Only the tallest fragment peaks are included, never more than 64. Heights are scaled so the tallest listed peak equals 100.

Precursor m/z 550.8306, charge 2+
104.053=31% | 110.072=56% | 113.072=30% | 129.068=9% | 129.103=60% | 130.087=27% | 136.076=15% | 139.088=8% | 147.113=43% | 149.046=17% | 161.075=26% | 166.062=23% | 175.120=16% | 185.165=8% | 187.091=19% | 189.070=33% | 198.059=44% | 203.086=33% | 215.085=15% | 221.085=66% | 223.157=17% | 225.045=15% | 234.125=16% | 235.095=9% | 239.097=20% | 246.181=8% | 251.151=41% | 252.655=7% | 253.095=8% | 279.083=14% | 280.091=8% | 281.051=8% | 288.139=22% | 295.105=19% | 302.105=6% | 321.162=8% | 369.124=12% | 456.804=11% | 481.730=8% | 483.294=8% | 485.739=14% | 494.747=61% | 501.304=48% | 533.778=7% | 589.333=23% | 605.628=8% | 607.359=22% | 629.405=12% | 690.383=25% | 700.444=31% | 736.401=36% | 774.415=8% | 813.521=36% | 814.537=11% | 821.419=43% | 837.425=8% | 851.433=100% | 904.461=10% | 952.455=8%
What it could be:
- GMVLAKPGTVK (confidence 0.99)
Mods: none; Formula: C49H89N13O13S; Calculated monoisotopic mass: 1099.6424 Da; Cleavages seen: 7 of 10; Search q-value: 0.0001; Source protein: Elongation factor Tu, mitochondrial (TUF1, P02992); Residues: 329-339; Taxon: Saccharomyces cerevisiae; Observed mass: 1099.647 Da; Residues whose order the peaks leave open: G1-M2, P7-T9
Fragment assignments: imm M = 104.053, y1-H2O+ = 129.103, y1-NH3+ = 130.087, y1+ = 147.113, a2+ = 161.075, b2+ = 189.070, y2+ = 246.181, y5++ = 251.151, b3+ = 288.139, y9++ = 456.804, y5-H2O+ = 483.294, y5+ = 501.304, y6+ = 629.405, y7+ = 700.444, y8+ = 813.521

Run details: organism=Saccharomyces cerevisiae. Recorded for this sample: material: mitochondria; genotype: wild type; method: Orbitrap Exploris 480, DDA positive mode. The peptides result from digestion with trypsin. Fragment ions were generated by HCD.